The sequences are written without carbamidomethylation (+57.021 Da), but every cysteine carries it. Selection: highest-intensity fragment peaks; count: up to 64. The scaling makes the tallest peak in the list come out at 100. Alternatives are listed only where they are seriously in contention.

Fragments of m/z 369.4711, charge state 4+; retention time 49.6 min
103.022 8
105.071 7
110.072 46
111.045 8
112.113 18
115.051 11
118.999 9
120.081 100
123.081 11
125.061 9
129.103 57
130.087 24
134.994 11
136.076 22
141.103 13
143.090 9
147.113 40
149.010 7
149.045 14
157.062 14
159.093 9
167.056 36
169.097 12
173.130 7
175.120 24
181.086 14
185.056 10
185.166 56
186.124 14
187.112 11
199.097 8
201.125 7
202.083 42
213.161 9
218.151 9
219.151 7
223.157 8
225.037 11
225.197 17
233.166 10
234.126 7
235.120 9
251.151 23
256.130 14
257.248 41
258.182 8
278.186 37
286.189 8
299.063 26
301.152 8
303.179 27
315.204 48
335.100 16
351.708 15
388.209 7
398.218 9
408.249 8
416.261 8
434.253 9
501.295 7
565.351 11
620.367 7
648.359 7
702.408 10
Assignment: VISNVFLHLHPAK
Reliability: very high
Elemental formula: C70H111N19O16
Calculated mass: 1473.8456 Da
Precursor error: +6.5 ppm
Share of listed intensity explained: 42%
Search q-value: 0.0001
Matched peaks:
147.113,y1 +K
218.151,y2 +A
315.204,y3 +P
565.351,y5 +LH
702.408,y6 +H
351.708,y6²⁺
408.249,y7²⁺ +L
213.161,b2 +VI
129.103,y1-H2O
130.087,y1-NH3
201.125,y2-NH3
434.253,y4-H2O
185.166,a2
301.152,internal-SNV
388.209,internal-HLH
398.218,internal-FLH
501.295,internal-LHLH
110.072,imm. H
120.081,imm. F

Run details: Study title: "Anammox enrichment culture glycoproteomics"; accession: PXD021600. The study's record names Candidatus Kuenenia stuttgartensis and Candidatus Brocadia sapporoensis. The sample: material: enrichment culture biomass. Enzyme: trypsin. These are HCD spectra acquired on Q Exactive.